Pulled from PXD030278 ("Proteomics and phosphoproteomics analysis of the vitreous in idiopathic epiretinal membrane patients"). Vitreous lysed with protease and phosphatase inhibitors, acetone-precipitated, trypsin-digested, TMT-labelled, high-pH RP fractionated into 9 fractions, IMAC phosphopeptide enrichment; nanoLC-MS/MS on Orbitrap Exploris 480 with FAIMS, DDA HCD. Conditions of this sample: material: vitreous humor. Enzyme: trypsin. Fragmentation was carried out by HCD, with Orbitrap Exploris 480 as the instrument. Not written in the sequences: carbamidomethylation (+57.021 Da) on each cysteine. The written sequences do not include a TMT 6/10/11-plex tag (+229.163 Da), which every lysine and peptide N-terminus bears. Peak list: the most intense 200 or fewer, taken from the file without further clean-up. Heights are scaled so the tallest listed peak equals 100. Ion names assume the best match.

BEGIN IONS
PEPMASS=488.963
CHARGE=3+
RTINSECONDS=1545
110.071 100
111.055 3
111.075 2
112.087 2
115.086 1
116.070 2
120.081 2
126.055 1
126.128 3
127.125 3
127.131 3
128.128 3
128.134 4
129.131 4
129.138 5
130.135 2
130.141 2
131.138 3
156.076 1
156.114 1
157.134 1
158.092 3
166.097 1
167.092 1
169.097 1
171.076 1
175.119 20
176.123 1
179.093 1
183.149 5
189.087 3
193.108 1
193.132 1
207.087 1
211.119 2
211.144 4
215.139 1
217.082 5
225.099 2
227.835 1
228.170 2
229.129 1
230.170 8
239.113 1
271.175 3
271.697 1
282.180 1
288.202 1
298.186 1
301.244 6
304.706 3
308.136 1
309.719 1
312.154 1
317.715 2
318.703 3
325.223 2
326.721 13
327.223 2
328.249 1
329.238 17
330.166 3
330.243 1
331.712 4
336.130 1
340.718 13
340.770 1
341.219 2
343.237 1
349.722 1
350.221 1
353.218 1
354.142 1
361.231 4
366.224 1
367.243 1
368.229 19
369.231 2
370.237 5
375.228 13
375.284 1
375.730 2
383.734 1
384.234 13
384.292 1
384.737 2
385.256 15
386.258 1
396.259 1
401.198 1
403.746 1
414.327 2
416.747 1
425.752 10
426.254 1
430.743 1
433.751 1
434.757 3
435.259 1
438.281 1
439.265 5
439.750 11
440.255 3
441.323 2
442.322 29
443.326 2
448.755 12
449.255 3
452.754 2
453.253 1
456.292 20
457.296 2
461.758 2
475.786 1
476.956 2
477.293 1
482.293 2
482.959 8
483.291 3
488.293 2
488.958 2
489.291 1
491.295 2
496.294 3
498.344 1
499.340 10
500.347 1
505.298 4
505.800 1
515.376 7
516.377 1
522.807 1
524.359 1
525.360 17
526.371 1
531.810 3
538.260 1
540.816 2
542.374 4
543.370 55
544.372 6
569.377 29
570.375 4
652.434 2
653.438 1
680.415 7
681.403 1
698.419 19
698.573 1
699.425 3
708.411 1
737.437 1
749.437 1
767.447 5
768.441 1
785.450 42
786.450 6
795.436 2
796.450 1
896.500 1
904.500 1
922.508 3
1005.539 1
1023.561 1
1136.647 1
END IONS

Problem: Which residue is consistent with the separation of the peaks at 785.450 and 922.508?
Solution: Peak-to-peak difference 137.058; matches histidine (H), residue mass 137.059.

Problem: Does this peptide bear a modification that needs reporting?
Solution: Nope.

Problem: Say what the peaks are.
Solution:
175.119  y1
288.202  y2
385.256  y3
193.132  y3 2+
456.292  y4
569.377  y5
698.419  y6
785.450  y7
922.508  y8
461.758  y8 2+
1023.561  y9
1136.647  y10
329.238  b1
442.322  b2
543.370  b3
340.718  b4 2+
384.234  b5 2+
896.500  b6
448.755  b6 2+
505.298  b7 2+
540.816  b8 2+
158.092  y1-NH3
271.175  y2-NH3
367.243  y3-H2O
368.229  y3-NH3
438.281  y4-H2O
439.265  y4-NH3
904.500  y8-H2O
452.754  y8-H2O 2+
1005.539  y9-H2O
525.360  b3-H2O
331.712  b4-H2O 2+
375.228  b5-H2O 2+
439.750  b6-H2O 2+
496.294  b7-H2O 2+
531.810  b8-H2O 2+
301.244  a1
414.327  a2
515.376  a3
482.959  parent-H2O 3+
488.958  parent 3+
169.097  AP internal
183.149  PL-CO internal
189.087  SE-CO internal
207.087  HS-H2O internal
211.119  TH-CO internal
211.144  PL internal
215.139  LT internal
217.082  SE internal
225.099  HS internal
239.113  TH internal
282.180  LAP internal
312.154  SEL-H2O internal
330.166  SEL internal
336.130  HSE-H2O internal
354.142  HSE internal
110.071  Imm-H
112.087  Imm-R-NH3
230.170  intact tag
126.128  reporter
127.125  reporter
127.131  reporter
128.128  reporter
128.134  reporter
129.131  reporter
129.138  reporter
130.135  reporter
130.141  reporter
131.138  reporter
111.075  Imm-H 13C
176.123  y1 13C
330.243  b1 13C
341.219  b4 2+ 13C
369.231  y3-NH3 13C
375.730  b5-H2O 2+ 13C
384.737  b5 2+ 13C
386.258  y3 13C
440.255  b6-H2O 2+ 13C
443.326  b2 13C
449.255  b6 2+ 13C
453.253  y8-H2O 2+ 13C
457.296  y4 13C
483.291  parent-H2O 3+ 13C
489.291  parent 3+ 13C
505.800  b7 2+ 13C
516.377  a3 13C
544.372  b3 13C
570.375  y5 13C
699.425  y6 13C
786.450  y7 13C

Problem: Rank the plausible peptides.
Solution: VLTHSELAPLR, high, 99%

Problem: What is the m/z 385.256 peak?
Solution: The identity of the m/z 385.256 peak is y3: the last 3 residues (PLR), charge 1+.

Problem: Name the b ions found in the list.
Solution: b1, b2, b3, b4, b5, b6, b7 and b8.